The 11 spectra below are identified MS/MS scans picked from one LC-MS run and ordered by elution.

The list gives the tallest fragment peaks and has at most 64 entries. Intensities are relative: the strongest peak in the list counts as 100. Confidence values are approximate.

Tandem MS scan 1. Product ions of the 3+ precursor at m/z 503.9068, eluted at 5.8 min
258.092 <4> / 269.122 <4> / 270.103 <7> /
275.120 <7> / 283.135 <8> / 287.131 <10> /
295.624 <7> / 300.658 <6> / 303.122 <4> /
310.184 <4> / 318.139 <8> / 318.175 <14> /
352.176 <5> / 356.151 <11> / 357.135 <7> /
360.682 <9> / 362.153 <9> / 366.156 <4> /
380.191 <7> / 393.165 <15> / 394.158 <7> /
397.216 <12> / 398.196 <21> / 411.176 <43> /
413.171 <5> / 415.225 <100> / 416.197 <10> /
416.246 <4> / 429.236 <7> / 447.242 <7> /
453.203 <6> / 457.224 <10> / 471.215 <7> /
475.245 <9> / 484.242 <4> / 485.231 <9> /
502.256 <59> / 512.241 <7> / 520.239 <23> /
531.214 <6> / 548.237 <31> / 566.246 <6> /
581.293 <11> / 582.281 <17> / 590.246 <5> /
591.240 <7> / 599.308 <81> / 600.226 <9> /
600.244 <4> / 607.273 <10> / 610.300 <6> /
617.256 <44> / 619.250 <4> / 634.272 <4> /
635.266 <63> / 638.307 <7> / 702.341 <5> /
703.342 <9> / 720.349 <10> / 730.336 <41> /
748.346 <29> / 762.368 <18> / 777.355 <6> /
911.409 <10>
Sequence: C[+57.0215]LHHSIYPSPGNK
Certainty: firm
Mass error: -13.8 ppm
Backbone bonds with an ion: 8 of 12
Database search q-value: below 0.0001
Residues whose order the peaks leave open: C1-H3, G11-K13
Ion assignments:
int(PGN): 269.122
int(HH): 275.120
b5++: 318.139
y3: 318.175
int(SPGN): 356.151
int(HHS): 362.153
b3-H2O: 393.165
y4-H2O: 397.216
y4-NH3: 398.196
b3: 411.176
y4: 415.225
int(PSPGN): 453.203
y5-H2O: 484.242
y5-NH3: 485.231
y5: 502.256
a4: 520.239
b4: 548.237
y6-H2O: 581.293
y6-NH3: 582.281
y6: 599.308
a5: 607.273
b5-H2O: 617.256
b5: 635.266
a6: 720.349
b6-H2O: 730.336
b6: 748.346
y7: 762.368
b7: 911.409

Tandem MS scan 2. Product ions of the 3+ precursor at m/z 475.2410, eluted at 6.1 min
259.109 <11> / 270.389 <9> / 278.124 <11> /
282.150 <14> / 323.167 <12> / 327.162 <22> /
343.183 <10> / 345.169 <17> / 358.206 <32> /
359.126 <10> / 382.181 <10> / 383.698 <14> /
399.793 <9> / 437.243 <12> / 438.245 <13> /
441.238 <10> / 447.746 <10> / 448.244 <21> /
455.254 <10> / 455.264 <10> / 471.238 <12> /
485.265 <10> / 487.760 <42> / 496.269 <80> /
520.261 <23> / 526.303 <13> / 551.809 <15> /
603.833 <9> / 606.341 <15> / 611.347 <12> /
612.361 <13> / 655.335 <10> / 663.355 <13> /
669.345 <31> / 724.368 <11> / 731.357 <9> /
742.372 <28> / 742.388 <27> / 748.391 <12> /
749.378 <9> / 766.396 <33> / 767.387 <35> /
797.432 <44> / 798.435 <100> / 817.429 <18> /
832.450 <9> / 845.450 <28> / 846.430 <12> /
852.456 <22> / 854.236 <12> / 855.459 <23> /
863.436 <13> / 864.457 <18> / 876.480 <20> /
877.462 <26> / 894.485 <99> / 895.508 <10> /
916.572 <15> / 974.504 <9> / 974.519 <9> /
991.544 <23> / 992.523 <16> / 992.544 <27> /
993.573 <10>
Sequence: GC[+57.0215]SKPPWRPPGGK
Certainty: firm
Mass error: -12.5 ppm
Backbone bonds with an ion: 7 of 12
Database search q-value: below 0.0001
Residues whose order the peaks leave open: G1-C2, S3-K4, P10-K13
Ion assignments:
y4: 358.206
y8++: 447.746
y5: 455.264
y9-NH3++: 487.760
y9++: 496.269
y10-NH3++: 551.809
y11++: 603.833
y6: 611.347
y7: 797.432
y8-NH3: 877.462
y8: 894.485
y9-NH3: 974.519
y9: 991.544
y9 M+1: 992.544

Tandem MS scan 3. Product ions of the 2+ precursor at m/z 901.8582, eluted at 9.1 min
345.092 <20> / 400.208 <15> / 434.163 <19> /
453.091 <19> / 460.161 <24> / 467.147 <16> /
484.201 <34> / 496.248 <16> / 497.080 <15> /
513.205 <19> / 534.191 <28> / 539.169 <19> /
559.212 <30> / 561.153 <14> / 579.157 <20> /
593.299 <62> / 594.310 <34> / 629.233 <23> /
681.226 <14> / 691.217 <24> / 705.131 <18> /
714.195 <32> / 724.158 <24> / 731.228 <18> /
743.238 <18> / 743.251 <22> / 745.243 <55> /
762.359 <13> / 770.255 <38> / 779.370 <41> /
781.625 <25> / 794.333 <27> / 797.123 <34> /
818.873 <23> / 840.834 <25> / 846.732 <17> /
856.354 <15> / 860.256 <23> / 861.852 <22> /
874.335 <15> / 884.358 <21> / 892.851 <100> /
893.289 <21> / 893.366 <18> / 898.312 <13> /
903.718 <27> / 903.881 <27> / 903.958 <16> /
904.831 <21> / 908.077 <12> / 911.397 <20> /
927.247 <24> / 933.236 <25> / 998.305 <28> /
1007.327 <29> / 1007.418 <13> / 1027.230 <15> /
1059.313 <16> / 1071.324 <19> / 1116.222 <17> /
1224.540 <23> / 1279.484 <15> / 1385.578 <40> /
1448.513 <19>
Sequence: ESSDC[+57.0215]STEQWPDHPK
Certainty: good
Mass error: -10.8 ppm
Backbone bonds with an ion: 4 of 14
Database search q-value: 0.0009
Residues whose order the peaks leave open: E1-C5, S6-Q9, D12-K15
Ion assignments:
y4: 496.248
b5-H2O: 561.153
y5: 593.299
y6-NH3: 762.359
y6: 779.370
p-H2O++: 892.851
p-NH3++: 893.366
b9-NH3: 1007.327
y10: 1224.540

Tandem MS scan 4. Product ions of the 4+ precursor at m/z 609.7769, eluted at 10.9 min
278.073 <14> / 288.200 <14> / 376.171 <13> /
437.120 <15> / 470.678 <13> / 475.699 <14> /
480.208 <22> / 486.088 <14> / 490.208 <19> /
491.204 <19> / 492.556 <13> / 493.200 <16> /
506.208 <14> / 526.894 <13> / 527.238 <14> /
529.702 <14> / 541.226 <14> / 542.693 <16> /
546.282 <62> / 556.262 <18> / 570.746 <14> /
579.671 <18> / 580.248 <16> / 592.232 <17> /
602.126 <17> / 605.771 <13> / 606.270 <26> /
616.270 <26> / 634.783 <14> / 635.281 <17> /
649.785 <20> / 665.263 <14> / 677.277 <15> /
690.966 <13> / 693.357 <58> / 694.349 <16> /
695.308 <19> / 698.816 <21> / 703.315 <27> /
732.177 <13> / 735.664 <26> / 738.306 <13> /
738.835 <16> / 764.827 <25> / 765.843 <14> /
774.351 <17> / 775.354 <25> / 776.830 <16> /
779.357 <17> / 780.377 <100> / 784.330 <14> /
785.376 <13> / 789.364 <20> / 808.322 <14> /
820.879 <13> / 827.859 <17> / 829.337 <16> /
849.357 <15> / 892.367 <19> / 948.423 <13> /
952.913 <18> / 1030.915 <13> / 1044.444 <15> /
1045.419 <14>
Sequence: ASGVGQHHNAHNFGNQSFEELR
Certainty: good
Mass error: -13.5 ppm
Backbone bonds with an ion: 7 of 21
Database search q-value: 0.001
Residues whose order the peaks leave open: A1-H8, N9-N12, F13-N15, L21-R22
Ion assignments:
y2: 288.200
y4: 546.282
b12++: 605.771
y5: 693.357
b14-H2O++: 698.816
b15++: 764.827
y13-H2O++: 765.843
b8: 774.351
y6: 780.377

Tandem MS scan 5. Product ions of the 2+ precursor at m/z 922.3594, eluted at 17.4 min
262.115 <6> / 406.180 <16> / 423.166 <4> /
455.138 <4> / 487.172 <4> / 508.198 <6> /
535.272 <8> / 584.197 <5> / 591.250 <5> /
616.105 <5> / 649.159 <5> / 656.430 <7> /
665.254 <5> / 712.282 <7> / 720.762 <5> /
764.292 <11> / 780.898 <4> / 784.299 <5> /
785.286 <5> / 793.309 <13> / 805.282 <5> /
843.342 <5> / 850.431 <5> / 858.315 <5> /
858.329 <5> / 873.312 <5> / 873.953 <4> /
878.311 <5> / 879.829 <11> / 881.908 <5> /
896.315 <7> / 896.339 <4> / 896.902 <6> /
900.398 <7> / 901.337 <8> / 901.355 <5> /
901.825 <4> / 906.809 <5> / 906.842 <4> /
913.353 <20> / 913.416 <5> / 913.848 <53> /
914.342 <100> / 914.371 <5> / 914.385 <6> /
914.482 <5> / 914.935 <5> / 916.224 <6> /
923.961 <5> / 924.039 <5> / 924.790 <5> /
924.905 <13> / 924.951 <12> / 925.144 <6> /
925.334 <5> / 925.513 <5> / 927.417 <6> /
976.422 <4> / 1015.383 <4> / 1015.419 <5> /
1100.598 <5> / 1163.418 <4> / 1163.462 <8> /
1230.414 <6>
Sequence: QMYC[+57.0215]VFNHNEDAC[+57.0215]R
Certainty: good
Mass error: -10.5 ppm
Backbone bonds with an ion: 6 of 13
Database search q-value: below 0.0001
Residues whose order the peaks leave open: M2-Y3, C4-F6, N9-D11, A12-R14
Ion assignments:
y3: 406.180
b3: 423.166
int(MYC[+57.0215]): 455.138
y8++: 508.198
y6: 764.292
y12-NH3++: 784.299
y13++: 858.329
y7: 901.355
p-H2O++: 913.353
p-NH3++: 913.848
p-NH3++ M+1: 914.342
y8: 1015.383

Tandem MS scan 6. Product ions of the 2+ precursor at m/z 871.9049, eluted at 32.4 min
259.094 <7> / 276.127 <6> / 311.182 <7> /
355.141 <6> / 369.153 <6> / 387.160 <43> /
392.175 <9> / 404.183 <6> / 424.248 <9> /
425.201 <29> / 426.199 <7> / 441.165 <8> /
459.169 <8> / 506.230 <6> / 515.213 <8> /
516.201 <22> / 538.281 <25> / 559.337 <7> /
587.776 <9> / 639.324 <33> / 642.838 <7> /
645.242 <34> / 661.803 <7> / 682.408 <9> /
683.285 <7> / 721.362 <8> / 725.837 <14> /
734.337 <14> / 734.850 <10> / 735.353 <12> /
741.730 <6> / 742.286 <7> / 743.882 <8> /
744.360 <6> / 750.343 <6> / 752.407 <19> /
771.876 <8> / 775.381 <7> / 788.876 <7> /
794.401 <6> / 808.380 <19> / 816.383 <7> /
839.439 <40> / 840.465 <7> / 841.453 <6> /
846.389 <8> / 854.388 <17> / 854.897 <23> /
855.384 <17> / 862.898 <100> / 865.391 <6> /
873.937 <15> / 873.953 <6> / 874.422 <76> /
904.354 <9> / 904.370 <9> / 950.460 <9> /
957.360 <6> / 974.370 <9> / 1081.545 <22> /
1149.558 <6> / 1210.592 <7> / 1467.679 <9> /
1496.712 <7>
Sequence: QFQEENQSLTLDYK
Certainty: firm
Mass error: -11.8 ppm
Backbone bonds with an ion: 9 of 13
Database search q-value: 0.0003
Residues whose order the peaks leave open: Q1-F2, N6-Q7, D12-K14
Ion assignments:
b2: 276.127
b3-NH3: 387.160
int(LDY): 392.175
b3: 404.183
y3: 425.201
b4-H2O: 515.213
b4-NH3: 516.201
y4: 538.281
y5: 639.324
b5-NH3: 645.242
y11-NH3++: 661.803
y12-NH3++: 725.837
y12++: 734.337
y6: 752.407
y7: 839.439
p-H2O++: 862.898
b7: 904.370
y8-NH3: 950.460
b8-NH3: 974.370
y9: 1081.545
y10: 1210.592
y12: 1467.679

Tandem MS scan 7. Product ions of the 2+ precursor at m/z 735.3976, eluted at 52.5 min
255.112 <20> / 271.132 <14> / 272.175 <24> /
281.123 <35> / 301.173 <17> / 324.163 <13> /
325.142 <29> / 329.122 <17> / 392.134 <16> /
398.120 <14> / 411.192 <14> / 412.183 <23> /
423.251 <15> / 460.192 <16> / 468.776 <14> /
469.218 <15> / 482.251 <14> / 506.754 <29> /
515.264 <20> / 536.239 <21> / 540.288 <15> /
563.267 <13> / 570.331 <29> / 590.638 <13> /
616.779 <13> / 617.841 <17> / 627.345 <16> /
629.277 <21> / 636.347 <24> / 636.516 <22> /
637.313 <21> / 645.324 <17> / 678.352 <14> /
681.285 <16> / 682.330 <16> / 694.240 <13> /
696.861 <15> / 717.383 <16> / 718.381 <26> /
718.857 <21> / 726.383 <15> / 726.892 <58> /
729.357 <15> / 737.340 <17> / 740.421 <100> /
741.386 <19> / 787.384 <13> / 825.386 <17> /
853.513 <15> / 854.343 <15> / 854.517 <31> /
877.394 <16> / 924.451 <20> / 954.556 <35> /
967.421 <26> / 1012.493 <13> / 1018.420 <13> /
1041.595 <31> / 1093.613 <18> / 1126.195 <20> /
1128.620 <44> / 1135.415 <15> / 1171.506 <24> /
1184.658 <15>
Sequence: QAAASSTIGLFYIK
Certainty: firm
Mass error: -8.1 ppm
Backbone bonds with an ion: 8 of 13
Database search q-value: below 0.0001
Residues whose order the peaks leave open: Q1-A4, Y12-K14
Ion assignments:
b4-H2O: 324.163
b4-NH3: 325.142
b5-H2O: 411.192
b5-NH3: 412.183
y3: 423.251
y8-H2O++: 468.776
y4: 570.331
y12-NH3++: 627.345
p-H2O++: 726.383
p-NH3++: 726.892
y6: 740.421
b9: 787.384
y7: 853.513
y8: 954.556
y9: 1041.595
y10: 1128.620

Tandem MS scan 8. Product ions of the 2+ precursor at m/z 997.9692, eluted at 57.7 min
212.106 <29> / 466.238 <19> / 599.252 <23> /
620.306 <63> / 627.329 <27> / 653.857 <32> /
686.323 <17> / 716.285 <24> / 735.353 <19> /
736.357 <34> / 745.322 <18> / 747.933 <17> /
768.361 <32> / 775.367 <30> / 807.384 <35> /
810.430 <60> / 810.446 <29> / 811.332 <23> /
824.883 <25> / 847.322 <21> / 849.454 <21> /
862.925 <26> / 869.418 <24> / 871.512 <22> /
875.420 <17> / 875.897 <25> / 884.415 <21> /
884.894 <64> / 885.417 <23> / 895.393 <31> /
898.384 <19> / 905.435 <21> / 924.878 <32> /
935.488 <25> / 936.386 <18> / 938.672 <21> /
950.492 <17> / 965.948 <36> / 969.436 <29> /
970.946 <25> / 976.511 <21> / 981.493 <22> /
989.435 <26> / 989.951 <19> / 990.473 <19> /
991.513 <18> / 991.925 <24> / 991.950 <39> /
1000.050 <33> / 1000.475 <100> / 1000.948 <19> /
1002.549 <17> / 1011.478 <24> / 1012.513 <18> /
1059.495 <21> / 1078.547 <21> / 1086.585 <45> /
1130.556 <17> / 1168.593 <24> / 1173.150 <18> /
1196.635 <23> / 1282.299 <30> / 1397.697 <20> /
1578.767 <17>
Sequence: LNPNC[+57.0215]FVAITMNPGYAGR
Certainty: good
Mass error: -13.2 ppm
Backbone bonds with an ion: 5 of 17
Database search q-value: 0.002
Residues whose order the peaks leave open: L1-N2, P3-C5, F6-T10, M11-N12, P13-G14, Y15-R18
Ion assignments:
y4: 466.238
b5: 599.252
y6: 620.306
y16-H2O++: 875.420
y16-NH3++: 875.897
y16++: 884.415
b10: 1130.556

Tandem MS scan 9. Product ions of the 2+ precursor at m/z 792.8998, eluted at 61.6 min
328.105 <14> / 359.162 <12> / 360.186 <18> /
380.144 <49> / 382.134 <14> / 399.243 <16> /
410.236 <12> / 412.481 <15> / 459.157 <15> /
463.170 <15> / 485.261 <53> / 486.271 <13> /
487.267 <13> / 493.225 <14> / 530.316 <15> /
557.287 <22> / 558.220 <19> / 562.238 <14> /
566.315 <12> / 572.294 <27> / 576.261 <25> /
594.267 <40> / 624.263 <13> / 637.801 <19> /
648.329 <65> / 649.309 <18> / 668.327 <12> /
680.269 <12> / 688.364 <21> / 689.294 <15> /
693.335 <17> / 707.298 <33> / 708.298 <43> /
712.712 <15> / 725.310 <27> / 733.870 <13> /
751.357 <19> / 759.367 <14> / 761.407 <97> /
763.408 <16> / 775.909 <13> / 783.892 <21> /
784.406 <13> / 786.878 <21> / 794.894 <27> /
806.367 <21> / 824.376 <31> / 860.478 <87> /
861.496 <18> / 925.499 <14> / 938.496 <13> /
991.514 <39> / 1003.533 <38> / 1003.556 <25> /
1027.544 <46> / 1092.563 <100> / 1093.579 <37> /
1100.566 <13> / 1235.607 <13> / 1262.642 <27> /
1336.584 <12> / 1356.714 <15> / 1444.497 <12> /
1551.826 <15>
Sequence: TDYLTMVLYSPGPK
Certainty: good
Mass error: -3.5 ppm
Backbone bonds with an ion: 7 of 13
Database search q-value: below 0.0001
Residues whose order the peaks leave open: T1-Y3, S10-K14
Ion assignments:
b3: 380.144
y5: 485.261
b4: 493.225
b5-H2O: 576.261
b5: 594.267
y6: 648.329
b6-H2O: 707.298
b6: 725.310
y7: 761.407
p-H2O++: 783.892
b7-H2O: 806.367
b7: 824.376
y8: 860.478
y9: 991.514
y10: 1092.563

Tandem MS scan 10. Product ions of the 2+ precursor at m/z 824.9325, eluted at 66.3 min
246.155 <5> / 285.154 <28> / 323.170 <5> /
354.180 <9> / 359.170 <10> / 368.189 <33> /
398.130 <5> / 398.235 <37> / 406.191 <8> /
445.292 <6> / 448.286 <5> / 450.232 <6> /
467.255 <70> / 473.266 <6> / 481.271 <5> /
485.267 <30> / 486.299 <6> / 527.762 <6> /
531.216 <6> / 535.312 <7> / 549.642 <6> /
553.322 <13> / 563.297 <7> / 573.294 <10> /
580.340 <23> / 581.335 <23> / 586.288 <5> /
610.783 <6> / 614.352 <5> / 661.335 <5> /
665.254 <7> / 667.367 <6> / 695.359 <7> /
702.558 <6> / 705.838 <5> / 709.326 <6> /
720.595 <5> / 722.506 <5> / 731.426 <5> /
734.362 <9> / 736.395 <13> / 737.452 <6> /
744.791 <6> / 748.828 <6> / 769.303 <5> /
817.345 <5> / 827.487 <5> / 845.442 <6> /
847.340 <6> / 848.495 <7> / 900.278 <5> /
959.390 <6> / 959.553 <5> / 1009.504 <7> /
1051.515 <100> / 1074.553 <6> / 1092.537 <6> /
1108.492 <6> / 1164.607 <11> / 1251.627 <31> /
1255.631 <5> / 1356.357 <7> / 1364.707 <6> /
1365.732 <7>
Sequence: NAVISLPSMYEGLVR
Certainty: good
Mass error: -9.1 ppm
Backbone bonds with an ion: 5 of 14
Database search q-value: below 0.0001
Residues whose order the peaks leave open: N1-V3, P7-M9, Y10-R15
Ion assignments:
b3: 285.154
b4: 398.235
b5-H2O: 467.255
b5: 485.267
b6-H2O: 580.340
int(PSMYEG): 665.254
y6: 736.395
y9: 1051.515
y10: 1164.607
y11: 1251.627
y12: 1364.707

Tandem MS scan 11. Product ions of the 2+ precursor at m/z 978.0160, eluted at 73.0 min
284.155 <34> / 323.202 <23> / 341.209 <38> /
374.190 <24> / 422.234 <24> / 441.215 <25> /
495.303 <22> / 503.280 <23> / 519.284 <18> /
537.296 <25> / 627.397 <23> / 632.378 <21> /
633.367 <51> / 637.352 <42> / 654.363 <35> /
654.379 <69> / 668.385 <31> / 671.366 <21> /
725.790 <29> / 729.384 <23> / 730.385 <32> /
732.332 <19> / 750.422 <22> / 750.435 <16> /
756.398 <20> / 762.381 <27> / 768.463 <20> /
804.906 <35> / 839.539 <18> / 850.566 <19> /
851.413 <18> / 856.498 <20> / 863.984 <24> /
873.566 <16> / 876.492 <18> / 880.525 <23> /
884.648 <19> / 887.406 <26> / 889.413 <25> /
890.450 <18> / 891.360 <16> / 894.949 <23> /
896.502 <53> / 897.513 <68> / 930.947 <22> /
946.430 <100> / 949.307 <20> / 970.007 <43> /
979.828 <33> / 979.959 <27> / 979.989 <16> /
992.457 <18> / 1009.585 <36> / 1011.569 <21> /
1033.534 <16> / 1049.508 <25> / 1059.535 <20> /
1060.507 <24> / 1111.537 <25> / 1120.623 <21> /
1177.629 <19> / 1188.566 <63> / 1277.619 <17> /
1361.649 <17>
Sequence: QVLAELLELGC[+57.0215]PEQSLR
Certainty: good
Mass error: -1.0 ppm
Backbone bonds with an ion: 6 of 16
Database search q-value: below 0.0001
Residues whose order the peaks leave open: Q1-L6, P12-R17
Ion assignments:
b3-H2O: 323.202
b6-NH3: 637.352
b6: 654.379
y6: 729.384
b7-NH3: 750.435
y7: 889.413
b8: 896.502
y8: 946.430
b9: 1009.585
y10: 1188.566

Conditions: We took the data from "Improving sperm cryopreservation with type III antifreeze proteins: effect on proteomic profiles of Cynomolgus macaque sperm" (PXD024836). Sample conditions: organism: Macaca fascicularis; material: sperm. The enzyme used for digestion was trypsin. Measured on timsTOF Pro.